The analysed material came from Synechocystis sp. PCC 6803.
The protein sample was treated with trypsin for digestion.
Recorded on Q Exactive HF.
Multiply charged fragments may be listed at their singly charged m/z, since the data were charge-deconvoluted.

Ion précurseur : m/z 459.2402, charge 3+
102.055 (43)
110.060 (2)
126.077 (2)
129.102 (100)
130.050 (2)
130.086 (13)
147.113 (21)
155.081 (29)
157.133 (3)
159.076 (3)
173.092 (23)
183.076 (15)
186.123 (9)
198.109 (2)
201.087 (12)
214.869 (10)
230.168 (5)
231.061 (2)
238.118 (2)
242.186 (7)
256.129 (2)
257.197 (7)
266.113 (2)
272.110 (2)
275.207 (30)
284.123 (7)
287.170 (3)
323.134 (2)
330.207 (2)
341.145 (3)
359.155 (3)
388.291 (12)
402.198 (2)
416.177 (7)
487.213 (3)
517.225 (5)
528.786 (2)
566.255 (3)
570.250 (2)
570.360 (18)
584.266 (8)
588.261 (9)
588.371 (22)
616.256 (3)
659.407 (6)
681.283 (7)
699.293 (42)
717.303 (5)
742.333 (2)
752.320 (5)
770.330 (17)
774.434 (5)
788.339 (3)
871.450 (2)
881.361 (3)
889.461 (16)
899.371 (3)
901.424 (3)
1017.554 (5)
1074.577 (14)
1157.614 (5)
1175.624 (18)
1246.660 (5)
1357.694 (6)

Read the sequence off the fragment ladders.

With m/z 459.2402 and charge 3+, the precursor has a neutral mass of 1374.699 Da.

y ladder as read from the C-terminus, with water plus a proton (19.018) as the base:
y1 147.113: +128.095 = K
y2 275.207: +128.094 = K
y3 388.291: +113.084 = L/I
y5 588.371: +200.080 = maybe A + E, or C + P; order not shown
y6 659.407: +71.036 = A
y7 774.434: +115.027 = D
y8 889.461: +115.027 = D
y9 1017.554: +128.093 = K
y10 1074.577: +57.023 = G
y11 1175.624: +101.047 = T
y12 1246.660: +71.036 = A
Final y -> MH+: 129.05 = E

b series | from N-terminus | start H+ (1.007):
b2 201.087: +200.080 = maybe A + E, or C + P; order not shown
b4 359.155: +158.068 = maybe A + S, or G + T; order not shown
b ion 717.303: +358.148 = an unresolved gap
b ion 788.339: +71.036 = A

From these steps alone: EATGKDDA<gap 200.080>LKK. L stands for leucine or isoleucine, which have the same mass.

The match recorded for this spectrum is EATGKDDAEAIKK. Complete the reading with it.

The gap of 200.080 is EA, calculated 200.080.
The peptide's calculated mass is 1374.699 Da.

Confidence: 0.99
Fragment annotation:
y1: 147.113
y2: 275.207
y3: 388.291
y4 2+: 230.168
y5: 588.371
y6: 659.407
y6 2+: 330.207
y7: 774.434
y8: 889.461
y9: 1017.554
y10: 1074.577
y11: 1175.624
y12: 1246.660
b2: 201.087
b4: 359.155
b7: 717.303
b8: 788.339
y1-H2O: 129.102
y1-NH3: 130.086
y2-H2O: 257.197
y5-H2O: 570.360
y8-H2O: 871.450
y10-H2O 2+: 528.786
y11-H2O: 1157.614
b2-H2O: 183.076
b3-H2O: 284.123
b4-H2O: 341.145
b6-H2O: 584.266
b7-H2O: 699.293
b8-H2O: 770.330
b9-H2O: 899.371
a1: 102.055
a2: 173.092
int TG: 159.076
int GK: 186.123
int DD: 231.061
int IK: 242.186
int TGK: 287.170
int TGKD: 402.198
int GKDD: 416.177